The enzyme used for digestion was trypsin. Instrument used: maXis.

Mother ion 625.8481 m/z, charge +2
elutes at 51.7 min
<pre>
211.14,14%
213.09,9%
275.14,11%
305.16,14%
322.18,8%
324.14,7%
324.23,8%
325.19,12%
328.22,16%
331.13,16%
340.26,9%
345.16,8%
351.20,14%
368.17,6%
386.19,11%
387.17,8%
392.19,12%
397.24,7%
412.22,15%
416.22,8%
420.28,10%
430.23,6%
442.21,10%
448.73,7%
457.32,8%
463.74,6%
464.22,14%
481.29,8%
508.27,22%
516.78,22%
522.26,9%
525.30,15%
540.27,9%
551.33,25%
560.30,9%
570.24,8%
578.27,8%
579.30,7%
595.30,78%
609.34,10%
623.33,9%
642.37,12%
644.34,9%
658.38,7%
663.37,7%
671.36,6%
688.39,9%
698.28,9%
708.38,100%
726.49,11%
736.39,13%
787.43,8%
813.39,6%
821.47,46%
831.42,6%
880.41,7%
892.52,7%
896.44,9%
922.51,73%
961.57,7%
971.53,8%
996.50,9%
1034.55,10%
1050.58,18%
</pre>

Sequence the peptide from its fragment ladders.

The precursor at m/z 625.8481 with charge 2+ has a neutral mass of 1249.682 Da.

Here is the y series, read from the C-terminus and starting from water plus a proton (19.018):
y2 322.18: +303.16 = a gap (could be F + R, in either order)
y3 508.27: +186.09 = W
y4 595.30: +87.03 = S
y5 708.38: +113.08 = L/I
y6 821.47: +113.09 = L/I
y7 922.51: +101.04 = T
y8 1050.58: +128.07 = Q
Between the last y ion and the whole peptide (MH+): 200.11 = a gap (could be L/I + S, or T + V, in either order)

These singly charged ions give only part of the sequence: (200.11 Da)QTLLSW(303.16 Da). L is written for L/I.

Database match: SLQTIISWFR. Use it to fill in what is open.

200.11: SL, 200.116 by calculation
303.16: FR, 303.170 by calculation
Peptide mass: 1249.682 Da (calculated).

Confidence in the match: very high
Peaks accounted for:
  708.38 y5
  595.30 y4
  922.51 y7
  821.47 y6
  508.27 y3
  516.78 y8-H2O^2
  1050.58 y8
  525.30 b5-H2O
  412.22 b4-H2O
  305.16 y2-NH3
  322.18 y2
  578.27 y4-NH3
  430.23 b4